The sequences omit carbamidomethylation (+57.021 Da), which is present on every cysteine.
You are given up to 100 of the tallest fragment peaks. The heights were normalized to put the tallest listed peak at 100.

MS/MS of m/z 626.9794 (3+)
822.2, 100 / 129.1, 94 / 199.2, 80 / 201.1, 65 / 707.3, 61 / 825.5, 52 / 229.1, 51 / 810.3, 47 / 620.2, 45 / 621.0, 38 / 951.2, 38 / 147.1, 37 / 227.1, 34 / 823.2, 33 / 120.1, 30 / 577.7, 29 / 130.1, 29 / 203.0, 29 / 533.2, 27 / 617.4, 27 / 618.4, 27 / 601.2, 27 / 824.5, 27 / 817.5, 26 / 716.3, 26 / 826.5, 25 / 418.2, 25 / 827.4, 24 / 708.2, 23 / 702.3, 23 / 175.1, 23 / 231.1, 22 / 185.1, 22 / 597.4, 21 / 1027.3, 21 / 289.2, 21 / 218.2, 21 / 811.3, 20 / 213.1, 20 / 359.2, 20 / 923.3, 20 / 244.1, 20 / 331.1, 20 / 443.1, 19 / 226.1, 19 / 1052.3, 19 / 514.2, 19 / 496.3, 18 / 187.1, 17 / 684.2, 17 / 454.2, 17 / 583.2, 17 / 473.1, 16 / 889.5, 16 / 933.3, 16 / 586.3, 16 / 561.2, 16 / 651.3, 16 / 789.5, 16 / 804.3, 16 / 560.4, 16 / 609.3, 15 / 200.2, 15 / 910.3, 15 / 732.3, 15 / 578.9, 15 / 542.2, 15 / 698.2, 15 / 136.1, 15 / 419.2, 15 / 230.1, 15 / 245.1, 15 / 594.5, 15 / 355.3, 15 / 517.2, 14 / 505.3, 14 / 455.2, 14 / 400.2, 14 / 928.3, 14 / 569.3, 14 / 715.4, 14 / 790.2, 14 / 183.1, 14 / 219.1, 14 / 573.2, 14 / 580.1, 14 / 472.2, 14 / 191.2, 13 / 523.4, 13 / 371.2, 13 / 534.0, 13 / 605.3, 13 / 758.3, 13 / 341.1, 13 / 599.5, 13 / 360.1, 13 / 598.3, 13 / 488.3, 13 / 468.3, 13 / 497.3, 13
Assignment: LIKLETETEDSSDEAAK
How sure: firm, 99%
Molecular formula: C78H131N19O34; Monoisotopic mass: 1877.9106 Da; Explained intensity: 31%; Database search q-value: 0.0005; Residues the ladder does not order: T6-E7
Assignments: y1-H2O+ 129.1, y1+ 147.1, a2+ 199.2, y2+ 218.2, b2+ 227.1, y3+ 289.2, b3+ 355.3, y4+ 418.2, b4+ 468.3, y5+ 533.2, a5+ 569.3, b5+ 597.4, y6+ 620.2, y7+ 707.3, y7+ isotope 708.2, y8+ 822.2, y8+ isotope 823.2, y9+ 951.2, y10+ 1052.3

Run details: Species in the dataset: Drosophila melanogaster and Homo sapiens. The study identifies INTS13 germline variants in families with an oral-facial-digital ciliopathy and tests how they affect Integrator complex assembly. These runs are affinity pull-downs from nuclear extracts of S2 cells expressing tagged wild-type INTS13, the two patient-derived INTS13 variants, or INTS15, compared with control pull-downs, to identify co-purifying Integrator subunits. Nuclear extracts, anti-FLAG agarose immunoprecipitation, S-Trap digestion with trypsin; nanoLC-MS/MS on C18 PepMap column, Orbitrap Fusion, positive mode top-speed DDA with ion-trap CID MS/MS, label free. Experimental condition: strain: S2. Digestion protease: trypsin. Instrument = Orbitrap Fusion. The fragment scans are low resolution (about ±0.5 m/z).